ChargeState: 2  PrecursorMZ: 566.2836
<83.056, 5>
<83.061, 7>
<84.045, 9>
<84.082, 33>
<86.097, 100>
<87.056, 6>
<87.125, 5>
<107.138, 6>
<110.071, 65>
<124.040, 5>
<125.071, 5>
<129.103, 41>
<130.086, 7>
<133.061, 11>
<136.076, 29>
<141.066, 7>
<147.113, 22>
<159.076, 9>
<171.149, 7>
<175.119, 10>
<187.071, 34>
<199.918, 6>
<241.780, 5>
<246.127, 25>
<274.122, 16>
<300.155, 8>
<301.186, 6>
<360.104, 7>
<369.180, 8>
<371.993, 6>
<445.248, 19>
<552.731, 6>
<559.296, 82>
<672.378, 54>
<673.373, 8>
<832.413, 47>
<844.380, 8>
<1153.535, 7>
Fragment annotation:
- 175.119: y1+
- 445.248: y5+
- 559.296: y6+
- 672.378: y7+
- 832.413: y8+
- 187.071: b2+
- 300.155: b3+
- 159.076: a2+
- 246.127: internal IC(+57.02)-CO
- 274.122: internal IC(+57.02)
- 84.045: imm. E-H2O
- 86.097: imm. L/I
- 87.056: imm. N
Interpretation: GEIC(+57.02)INGAAAR
Match confidence: confident
Chemical formula: C45H78N16O16S
Theoretical neutral mass: 1130.5502 Da
Error: +2.1 ppm
Matched intensity: 57%
Bond coverage: 6 of 10
Precursor neutral mass: 1130.553 Da

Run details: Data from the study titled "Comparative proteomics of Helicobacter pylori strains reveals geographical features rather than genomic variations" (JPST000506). Sample details: organism: Helicobacter pylori. The digest was prepared with trypsin.